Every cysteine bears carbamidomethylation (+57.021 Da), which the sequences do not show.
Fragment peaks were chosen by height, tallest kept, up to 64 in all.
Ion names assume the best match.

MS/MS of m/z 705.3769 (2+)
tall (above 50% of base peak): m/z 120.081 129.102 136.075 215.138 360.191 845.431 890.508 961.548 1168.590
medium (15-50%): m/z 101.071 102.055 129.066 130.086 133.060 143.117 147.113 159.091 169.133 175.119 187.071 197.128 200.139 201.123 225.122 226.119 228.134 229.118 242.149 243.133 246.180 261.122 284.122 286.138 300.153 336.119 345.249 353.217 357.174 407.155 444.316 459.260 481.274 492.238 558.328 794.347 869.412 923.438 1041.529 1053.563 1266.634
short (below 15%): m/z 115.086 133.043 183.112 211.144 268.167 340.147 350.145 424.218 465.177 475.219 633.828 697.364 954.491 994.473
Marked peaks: y1 = 147.11; y2 = 246.18; y3 = 345.25; y4 = 444.32; y7 = 890.51; y8 = 1053.56; y9 = 1168.59; b2 = 129.07; b3 = 242.15; b4 = 357.17; y1-18 = 129.10; y1-17 = 130.09; a2 = 101.07; GLD internal = 286.14; PYV internal = 360.19; PYVV internal = 459.26; DYW internal = 465.18; PYVVV internal = 558.33; Y immonium = 136.08; W immonium = 159.09
Leading candidate: AGLDYWPYVVVK, 99%
Molecular formula: C70H100N14O17
Monoisotopic mass: 1408.7391 Da
Error: +0.1 ppm
Share of listed intensity explained: 43%
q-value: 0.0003
From protein: tRNA/rRNA methyltransferase SpoU type domain-containing protein (Mp_5g00030, A0AAF6BD98)
Residues: 167-178
Taxon: Marchantia polymorpha

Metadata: Material from Marchantia polymorpha was analysed. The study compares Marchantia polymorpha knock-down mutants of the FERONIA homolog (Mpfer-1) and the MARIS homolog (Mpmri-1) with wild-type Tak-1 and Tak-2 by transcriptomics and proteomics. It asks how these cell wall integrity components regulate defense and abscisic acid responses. Sample details: run type: fraction series; material: thallus with rhizoids; pooled conditions: Tak-1, Tak-2, Mpfer-1, Mpmri-1; extract: strong cation exchange fractionation; fraction: SCX fraction 6. Digestion: trypsin. Peptides were fragmented with HCD and the spectra were recorded on Q Exactive Plus.